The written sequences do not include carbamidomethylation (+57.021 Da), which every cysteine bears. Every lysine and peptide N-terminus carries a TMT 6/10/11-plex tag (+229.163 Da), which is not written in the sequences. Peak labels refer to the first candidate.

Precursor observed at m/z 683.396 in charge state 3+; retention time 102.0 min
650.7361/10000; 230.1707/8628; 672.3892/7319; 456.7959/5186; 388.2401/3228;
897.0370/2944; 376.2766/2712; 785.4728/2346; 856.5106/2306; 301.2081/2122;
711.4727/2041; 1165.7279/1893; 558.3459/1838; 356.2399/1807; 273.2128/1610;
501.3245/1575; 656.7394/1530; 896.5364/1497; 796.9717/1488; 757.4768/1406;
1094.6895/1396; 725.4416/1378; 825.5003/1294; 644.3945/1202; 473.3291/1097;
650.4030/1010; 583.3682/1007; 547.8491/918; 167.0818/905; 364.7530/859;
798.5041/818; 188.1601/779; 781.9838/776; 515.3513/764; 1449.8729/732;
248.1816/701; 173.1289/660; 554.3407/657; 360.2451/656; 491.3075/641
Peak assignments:
650.7361	p-H3PO4+++
230.1707	cleaved tag
672.3892	b5+
456.7959	y6++
388.2401	b2+
376.2766	y1+
785.4728	b6+
856.5106	b7+
301.2081	b1+
711.4727	y4-NH3+
1165.7279	y9-H3PO4+
558.3459	b4+
356.2399	y4-NH3++
273.2128	a1+
501.3245	b3+
757.4768	a6+
1094.6895	y8-H3PO4+
725.4416	y12-H3PO4++
825.5003	y14-H3PO4++
644.3945	a5+
473.3291	a3+
583.3682	y9-H3PO4++
547.8491	y8-H3PO4++
364.7530	y4++
798.5041	y5-NH3+
781.9838	y13-H3PO4++
515.3513	y2-NH3+
1449.8729	y12-H3PO4+
360.2451	a2+
491.3075	y7-H3PO4++
Sequences that fit:
#1 ASIGNIALS[Phospho]PSPVRK, probability 98%
Mods: phosphorylation on S9
Theoretical neutral mass: 2047.1597 Da
Backbone bonds with an ion: 10 of 14
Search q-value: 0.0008
Taxon: Mus musculus
Measured neutral mass: 2047.166 Da
Residues the ladder does not order: L8-S9, P10-S11, P12-R14

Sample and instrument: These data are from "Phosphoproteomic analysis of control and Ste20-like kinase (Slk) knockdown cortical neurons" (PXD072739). Organism of origin: Mus musculus. Digestion enzyme: trypsin. Spectra from Q Exactive, fragmentation method HCD.